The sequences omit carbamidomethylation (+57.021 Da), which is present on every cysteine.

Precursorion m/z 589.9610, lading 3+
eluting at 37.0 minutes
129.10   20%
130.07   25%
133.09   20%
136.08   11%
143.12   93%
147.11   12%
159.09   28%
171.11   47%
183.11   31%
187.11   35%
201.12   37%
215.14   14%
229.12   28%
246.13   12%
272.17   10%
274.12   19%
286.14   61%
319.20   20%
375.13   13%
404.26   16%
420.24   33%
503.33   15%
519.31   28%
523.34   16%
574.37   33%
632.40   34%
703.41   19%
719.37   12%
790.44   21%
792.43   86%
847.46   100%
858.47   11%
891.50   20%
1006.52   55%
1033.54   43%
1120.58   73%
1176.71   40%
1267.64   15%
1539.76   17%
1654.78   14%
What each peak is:
147.11  y1
404.26  y3
503.33  y4
574.37  y5
703.41  y6
790.44  y7
847.46  y8
1033.54  y9
1120.58  y10
1267.64  y11
1539.76  y14
1654.78  y15
229.12  b2
129.10  y1-H2O
201.12  a2
159.09  immonium W
Hits:
1. LDTGNFSWGSEAVTRK | 99%
Chemical formula: C77H118N22O26
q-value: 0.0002
Neutral mass: 1766.861 Da
Looks chimeric with: GLDVCIVTTAK (2+, m/z 588.82): b2 171.11, b3 286.14, y3 319.20, y4 420.24, y5 519.31, y6 632.40, y7 792.43, y8 891.50, y9 1006.52

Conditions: Recorded for this sample: organism: Physcomitrella patens. Proteins were proteolysed with trypsin. Spectra from Q Exactive.